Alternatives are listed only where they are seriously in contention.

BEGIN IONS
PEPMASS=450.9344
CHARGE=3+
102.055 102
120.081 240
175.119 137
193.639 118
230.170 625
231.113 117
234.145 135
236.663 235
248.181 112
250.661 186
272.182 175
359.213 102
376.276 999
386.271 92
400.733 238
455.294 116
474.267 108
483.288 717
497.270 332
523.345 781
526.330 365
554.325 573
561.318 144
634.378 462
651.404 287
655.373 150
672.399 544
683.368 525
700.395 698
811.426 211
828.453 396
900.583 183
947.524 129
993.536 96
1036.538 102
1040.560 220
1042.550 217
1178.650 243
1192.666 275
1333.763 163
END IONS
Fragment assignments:
m/z 376.28: y1
m/z 523.35: y2
m/z 651.40: y3
m/z 386.27: b1
m/z 193.64: b1²⁺
m/z 250.66: b2²⁺
m/z 700.40: b4
m/z 828.45: b5
m/z 634.38: y3-NH3
m/z 947.52: y6-H2O
m/z 483.29: b2-NH3
m/z 554.33: b3-NH3
m/z 683.37: b4-NH3
m/z 811.43: b5-NH3
m/z 672.40: a4
m/z 102.06: imm(E)
m/z 120.08: imm(F)
m/z 230.17: cleaved tag
Possible sequences: {"[TMT6plex]-RNAEQFK[TMT6plex]": "near certain"}
Modified residues: a TMT 6/10/11-plex tag on the N-terminus and a TMT 6/10/11-plex tag on K7
Molecular formula: C54[13C]8H101N15[15N]2O16
Monoisotopic mass: 1349.7821 Da
Precursor mass error: -0.6 ppm
Bonds covered: 5 of 6
Protein match: Myosin-9 (MYH9, Q258K2)
Taxon: Canis lupus
Observed mass: 1349.781 Da
Residues whose order the peaks leave open: A3-E4

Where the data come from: Source organism: Canis lupus familiaris. Sample details: strain: MDCK-II. Peptides were produced with trypsin as the protease. Instrument: Orbitrap Fusion Lumos.